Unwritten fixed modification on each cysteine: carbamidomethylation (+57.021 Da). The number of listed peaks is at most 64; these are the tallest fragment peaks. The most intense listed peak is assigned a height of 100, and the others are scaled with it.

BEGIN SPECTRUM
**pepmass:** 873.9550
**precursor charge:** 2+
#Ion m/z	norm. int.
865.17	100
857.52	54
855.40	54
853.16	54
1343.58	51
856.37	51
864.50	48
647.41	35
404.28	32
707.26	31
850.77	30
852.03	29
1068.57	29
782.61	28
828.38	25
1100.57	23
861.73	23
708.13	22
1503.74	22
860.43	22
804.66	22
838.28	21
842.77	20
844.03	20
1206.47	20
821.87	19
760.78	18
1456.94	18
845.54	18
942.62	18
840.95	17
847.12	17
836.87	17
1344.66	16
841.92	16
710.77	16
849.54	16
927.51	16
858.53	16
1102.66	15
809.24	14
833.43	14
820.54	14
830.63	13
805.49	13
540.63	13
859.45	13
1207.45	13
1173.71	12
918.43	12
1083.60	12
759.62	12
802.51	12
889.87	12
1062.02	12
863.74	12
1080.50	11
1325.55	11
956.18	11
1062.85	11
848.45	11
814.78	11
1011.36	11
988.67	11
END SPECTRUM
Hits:
1) LNVSCANLLDKDIGSK, very high
Modifications: only the fixed ones | Molecular formula: C73H127N21O26S | Theoretical neutral mass: 1745.8982 Da | Share of listed intensity explained: 28% | Bond coverage: 6 of 15 | Protein: Copine-3 (CPNE3, O75131) | Protein's organism: Homo sapiens | Order taken from the database: L1-C5, L8-D10, K11-D12, G14-K16
Peak assignments: 404.28 [y4], 647.41 [y6 +KD], 988.67 [y9 +LLD], 1102.66 [y10 +N], 1173.71 [y11 +A], 1100.57 [b10], 1343.58 [b12 +KD], 1456.94 [b13 +I], 855.40 [b8-NH3], 1083.60 [b10-NH3], 1325.55 [b12-H2O], 865.17 [p-H2O^2+], 1344.66 [b12 isotope]

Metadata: The origin of the sample is Homo sapiens. Experimental condition: strain: BT474; material: isolated integrin-associated adhesion complexes. The instrument was LTQ FT. Fragment tolerance: 0.5 m/z.